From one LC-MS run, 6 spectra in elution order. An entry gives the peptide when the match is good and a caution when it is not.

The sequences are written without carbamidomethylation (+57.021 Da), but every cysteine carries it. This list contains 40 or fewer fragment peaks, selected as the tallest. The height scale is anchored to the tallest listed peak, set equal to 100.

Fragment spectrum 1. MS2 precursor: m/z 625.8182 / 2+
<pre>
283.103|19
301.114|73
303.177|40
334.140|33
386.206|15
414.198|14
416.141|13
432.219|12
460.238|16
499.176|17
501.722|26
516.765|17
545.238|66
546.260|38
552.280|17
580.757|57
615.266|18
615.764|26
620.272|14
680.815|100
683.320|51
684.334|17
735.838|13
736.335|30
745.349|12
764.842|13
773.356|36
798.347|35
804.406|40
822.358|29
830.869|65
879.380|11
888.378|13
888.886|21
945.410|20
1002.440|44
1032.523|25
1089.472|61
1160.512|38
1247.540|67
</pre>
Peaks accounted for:
460.238 → y4
804.406 → y7 +TKD
1032.523 → y9 +DI
516.765 → y9²⁺
552.280 → y10²⁺ +A
334.140 → b3 +FAD
Proposed sequence: FADITKDSPEK (0.80)

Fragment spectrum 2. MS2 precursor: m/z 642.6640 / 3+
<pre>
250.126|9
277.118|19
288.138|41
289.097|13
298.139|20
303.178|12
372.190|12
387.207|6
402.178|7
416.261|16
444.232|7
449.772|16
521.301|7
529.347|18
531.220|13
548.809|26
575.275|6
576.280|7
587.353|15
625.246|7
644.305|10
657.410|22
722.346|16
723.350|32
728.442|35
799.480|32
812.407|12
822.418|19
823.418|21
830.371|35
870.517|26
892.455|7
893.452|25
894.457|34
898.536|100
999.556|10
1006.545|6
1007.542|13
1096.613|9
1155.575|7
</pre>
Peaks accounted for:
303.178 → y2 +QR
416.261 → y3 +L
529.347 → y4 +L
657.410 → y5 +Q
728.442 → y6 +A
799.480 → y7 +A
870.517 → y8 +A
999.556 → y9 +E
1096.613 → y10 +P
548.809 → y10²⁺
289.097 → b2 +CQ
402.178 → b3 +L
531.220 → b4 +E
644.305 → b5 +L
830.371 → b7 +GE
298.139 → int(PEA)
Proposed sequence: CQLELGEPEAAAQLLQR (0.99)
Modifications: only the fixed ones
Formula: C81H136N24O28S
Backbone bonds with an ion: 13 of 16

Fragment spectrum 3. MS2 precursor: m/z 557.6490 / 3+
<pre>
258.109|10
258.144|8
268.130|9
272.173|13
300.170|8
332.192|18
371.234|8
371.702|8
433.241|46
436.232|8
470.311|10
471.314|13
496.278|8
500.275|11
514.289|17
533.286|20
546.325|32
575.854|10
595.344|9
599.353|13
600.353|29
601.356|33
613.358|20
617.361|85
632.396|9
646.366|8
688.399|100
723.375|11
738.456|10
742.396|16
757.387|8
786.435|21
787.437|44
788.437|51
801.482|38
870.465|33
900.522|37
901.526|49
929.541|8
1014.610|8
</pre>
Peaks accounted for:
332.192 → y3 +GQK
433.241 → y4 +T
546.325 → y5 +I
617.361 → y6 +A
688.399 → y7 +A
801.482 → y8 +L
929.541 → y9 +Q
514.289 → b5
613.358 → b6 +V
742.396 → b7 +E
870.465 → b8 +Q
258.144 → y2-NH3
599.353 → y6-H2O
496.278 → b5-H2O
595.344 → b6-H2O
258.109 → int(EQ)
Proposed sequence: ILESAVEQLAAITGQK (0.99)
Modifications: none
Formula: C73H127N19O25
Backbone bonds with an ion: 9 of 15

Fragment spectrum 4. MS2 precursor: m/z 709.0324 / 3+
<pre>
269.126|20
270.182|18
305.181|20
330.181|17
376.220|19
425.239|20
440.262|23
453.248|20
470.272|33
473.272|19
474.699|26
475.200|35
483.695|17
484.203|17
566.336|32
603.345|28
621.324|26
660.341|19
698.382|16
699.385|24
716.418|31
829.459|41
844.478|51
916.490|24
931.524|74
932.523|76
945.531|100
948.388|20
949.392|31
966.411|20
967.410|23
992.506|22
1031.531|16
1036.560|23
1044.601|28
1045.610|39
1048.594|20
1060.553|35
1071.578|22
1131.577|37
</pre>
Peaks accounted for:
305.181 → y3 +TGK
376.220 → y4 +A
603.345 → y6 +NL
716.418 → y7 +L
844.478 → y9 +GA
931.524 → y10 +S
1044.601 → y11 +L
966.411 → b10
699.385 → y15-H2O²⁺
948.388 → b10-H2O
932.523 → y10 isotope
949.392 → b10-H2O isotope
967.410 → b10 isotope
1045.610 → y11 isotope
Proposed sequence: FLM(ox)DGAGGNSLLSGALNLATGK with an M+2 precursor (0.90)
Modifications: oxidation on M3
Formula: C91H151N25O31S
Backbone bonds with an ion: 8 of 21

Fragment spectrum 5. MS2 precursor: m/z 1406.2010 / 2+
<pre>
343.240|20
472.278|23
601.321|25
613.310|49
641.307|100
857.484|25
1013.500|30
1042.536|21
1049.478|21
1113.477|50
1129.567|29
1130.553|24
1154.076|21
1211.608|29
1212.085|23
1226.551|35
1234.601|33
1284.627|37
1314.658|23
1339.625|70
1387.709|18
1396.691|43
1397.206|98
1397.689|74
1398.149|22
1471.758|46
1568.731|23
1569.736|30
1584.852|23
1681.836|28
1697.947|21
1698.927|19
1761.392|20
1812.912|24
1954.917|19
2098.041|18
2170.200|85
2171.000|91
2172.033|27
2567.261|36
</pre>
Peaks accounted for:
343.240 → y3 +VPK
472.278 → y4 +E
601.321 → y5 +E
1042.536 → y10
1129.567 → y11 +S
1471.758 → y15
1584.852 → y16 +I
1697.947 → y17 +I
1154.076 → y22²⁺
641.307 → b5
1113.477 → b9
1226.551 → b10 +I
1339.625 → b11 +I
1568.731 → b14 +GTA
1681.836 → b15 +L
1954.917 → b18 +SGE
1013.500 → b19²⁺ +A
1234.601 → b23²⁺
2567.261 → b24 +V
1397.689 → y14-NH3
613.310 → a5
1396.691 → prec-H2O²⁺
1397.206 → prec-NH3²⁺
1569.736 → b14 isotope
Proposed sequence: LFENHPEMDIIGTALSGEAALEEVPK with an M+1 precursor (0.99)
Modifications: none
Formula: C124H196N30O42S
Backbone bonds with an ion: 14 of 25

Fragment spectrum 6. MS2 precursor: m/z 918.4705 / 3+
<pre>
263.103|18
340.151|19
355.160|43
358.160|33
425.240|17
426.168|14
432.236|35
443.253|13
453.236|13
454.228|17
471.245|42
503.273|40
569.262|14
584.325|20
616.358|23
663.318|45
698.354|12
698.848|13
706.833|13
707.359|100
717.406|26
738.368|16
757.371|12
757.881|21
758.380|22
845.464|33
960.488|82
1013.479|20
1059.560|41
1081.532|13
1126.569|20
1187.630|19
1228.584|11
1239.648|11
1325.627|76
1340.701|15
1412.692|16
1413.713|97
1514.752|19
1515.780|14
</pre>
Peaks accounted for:
432.236 → y3 +WAR
503.273 → y4 +A
616.358 → y5 +L
717.406 → y6 +T
845.464 → y7 +Q
960.488 → y8 +D
1059.560 → y9 +V
1413.713 → y12 +PEQ
707.359 → y12²⁺
1514.752 → y13 +T
757.881 → y13²⁺
358.160 → b3 +EID
471.245 → b4 +I
584.325 → b5 +I
1013.479 → b9
1126.569 → b10 +I
1239.648 → b11 +L
1340.701 → b12 +T
698.354 → y12-H2O²⁺
698.848 → y12-NH3²⁺
340.151 → b3-H2O
453.236 → b4-H2O
443.253 → a4
355.160 → int(PEQ)
454.228 → int(PEQV)
758.380 → y13²⁺ isotope
Proposed sequence: EIDIIEQN(deam)GILTPEQVDQTLAWAR (0.90)
Modifications: deamidation on N8
Formula: C121H193N31O42
Backbone bonds with an ion: 14 of 23

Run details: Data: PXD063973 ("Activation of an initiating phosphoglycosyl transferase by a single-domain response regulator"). Organism(s): Myxococcus xanthus DK 1622. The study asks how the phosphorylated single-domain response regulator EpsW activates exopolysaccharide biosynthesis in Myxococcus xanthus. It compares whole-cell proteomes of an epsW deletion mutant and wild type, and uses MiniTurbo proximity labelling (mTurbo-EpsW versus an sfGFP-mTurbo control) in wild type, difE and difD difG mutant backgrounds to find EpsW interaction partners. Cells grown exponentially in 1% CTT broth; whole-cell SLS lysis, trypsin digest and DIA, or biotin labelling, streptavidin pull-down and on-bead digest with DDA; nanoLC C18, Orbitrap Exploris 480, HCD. The sample: strain: DK1622 background; material: cells. The protease here was trypsin. Recorded with HCD fragmentation (instrument: Orbitrap Exploris 480).